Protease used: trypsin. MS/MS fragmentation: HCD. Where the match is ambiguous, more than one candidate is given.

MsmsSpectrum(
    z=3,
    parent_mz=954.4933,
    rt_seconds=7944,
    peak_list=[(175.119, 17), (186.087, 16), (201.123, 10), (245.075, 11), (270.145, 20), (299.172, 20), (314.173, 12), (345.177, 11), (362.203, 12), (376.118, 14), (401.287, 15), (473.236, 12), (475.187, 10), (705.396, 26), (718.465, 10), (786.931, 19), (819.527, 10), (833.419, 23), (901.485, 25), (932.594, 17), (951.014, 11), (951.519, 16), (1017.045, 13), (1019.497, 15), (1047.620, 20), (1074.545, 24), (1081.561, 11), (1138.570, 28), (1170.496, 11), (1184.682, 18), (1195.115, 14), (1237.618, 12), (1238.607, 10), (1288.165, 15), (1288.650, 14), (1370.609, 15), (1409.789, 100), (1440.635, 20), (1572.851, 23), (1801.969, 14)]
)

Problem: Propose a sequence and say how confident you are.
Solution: SSLGQIDEMVTQYPQHDLTGFILLR - 99%

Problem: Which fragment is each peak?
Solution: [(175.119, "y1"), (186.087, "internal-GQ"), (201.123, "internal-SL"), (245.075, "internal-DE"), (270.145, "b3-H2O"), (299.172, "internal-LGQ"), (345.177, "b4"), (376.118, "internal-DEM"), (401.287, "y3"), (473.236, "b5"), (475.187, "internal-DEMV"), (705.396, "y12²⁺"), (718.465, "y6"), (786.931, "y13²⁺"), (901.485, "y15²⁺"), (932.594, "y8"), (951.014, "y16²⁺"), (951.519, "y16²⁺ isotope"), (1047.620, "y9"), (1138.570, "y19²⁺"), (1184.682, "y10"), (1195.115, "y20²⁺"), (1409.789, "y12"), (1572.851, "y13"), (1801.969, "y15")]